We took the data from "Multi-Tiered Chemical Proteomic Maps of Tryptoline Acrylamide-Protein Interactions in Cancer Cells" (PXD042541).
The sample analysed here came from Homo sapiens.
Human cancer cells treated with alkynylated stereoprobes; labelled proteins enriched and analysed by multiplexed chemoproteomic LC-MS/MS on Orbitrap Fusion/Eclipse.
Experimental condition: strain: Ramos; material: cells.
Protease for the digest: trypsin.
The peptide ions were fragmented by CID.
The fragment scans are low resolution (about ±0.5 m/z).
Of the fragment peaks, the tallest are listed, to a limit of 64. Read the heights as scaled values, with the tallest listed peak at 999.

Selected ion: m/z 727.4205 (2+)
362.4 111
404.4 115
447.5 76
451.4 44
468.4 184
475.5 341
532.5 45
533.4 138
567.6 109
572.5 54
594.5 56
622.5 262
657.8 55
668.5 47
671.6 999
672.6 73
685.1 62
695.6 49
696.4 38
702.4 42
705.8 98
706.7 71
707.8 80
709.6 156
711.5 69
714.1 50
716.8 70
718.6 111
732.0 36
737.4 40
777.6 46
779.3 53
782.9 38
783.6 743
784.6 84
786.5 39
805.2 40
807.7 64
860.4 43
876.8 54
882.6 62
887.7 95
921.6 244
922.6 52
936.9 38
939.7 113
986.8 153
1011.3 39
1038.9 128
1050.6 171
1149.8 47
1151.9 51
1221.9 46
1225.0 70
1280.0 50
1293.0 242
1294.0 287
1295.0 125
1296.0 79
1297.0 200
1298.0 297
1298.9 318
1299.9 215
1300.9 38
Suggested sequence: (tmtpro)-YVTDVGVLQR (0.99)
Matched intensity: 42%
Cleavages seen: 9 of 9
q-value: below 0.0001
Species: Homo sapiens
Measured neutral mass: 1452.826 Da
What each peak is:
468.4	b1
567.6	b2
572.5	y5
668.5	b3
671.6	y6
672.6	y6+i
718.6	prec-H2O^2
783.6	b4
784.6	b4+i
882.6	b5
887.7	y8
921.6	b6-H2O
922.6	b6-H2O+i
939.7	b6
986.8	y9
1038.9	b7
1151.9	b8
1280.0	b9